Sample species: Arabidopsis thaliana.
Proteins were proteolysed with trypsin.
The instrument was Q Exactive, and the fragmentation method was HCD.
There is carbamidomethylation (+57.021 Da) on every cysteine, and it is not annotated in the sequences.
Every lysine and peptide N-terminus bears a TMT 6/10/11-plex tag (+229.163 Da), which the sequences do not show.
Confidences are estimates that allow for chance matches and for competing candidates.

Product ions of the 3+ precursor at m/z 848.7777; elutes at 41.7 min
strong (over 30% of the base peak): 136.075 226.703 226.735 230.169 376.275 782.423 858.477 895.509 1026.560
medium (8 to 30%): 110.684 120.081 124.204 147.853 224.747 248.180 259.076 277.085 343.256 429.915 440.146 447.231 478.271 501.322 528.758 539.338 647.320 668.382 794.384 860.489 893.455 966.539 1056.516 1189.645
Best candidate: LASLEDPAYM(ox)ELALNEYK (secure)
Modifications: oxidation on M10; Molecular formula: C109[13C]8H184N22[15N]2O36S; Error: -4.8 ppm; Explained intensity: 62%; Bond coverage: 11 of 17; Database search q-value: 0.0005; Peptide ends: one end was not made by the enzyme; Residues the ladder does not order: A2-S3, L4-D6, P7-A8, M10-L12
Peaks accounted for: 376.275 -> y1, 539.338 -> y2, 668.382 -> y3, 782.423 -> y4, 895.509 -> y5, 966.539 -> y6, 343.256 -> b1, 501.322 -> b3, 858.477 -> b6, 1026.560 -> b8, 1189.645 -> b9, 259.076 -> M(ox)E-H2O internal, 277.085 -> M(ox)E internal, 440.146 -> YM(ox)E internal, 136.075 -> Y immonium, 230.169 -> tag ion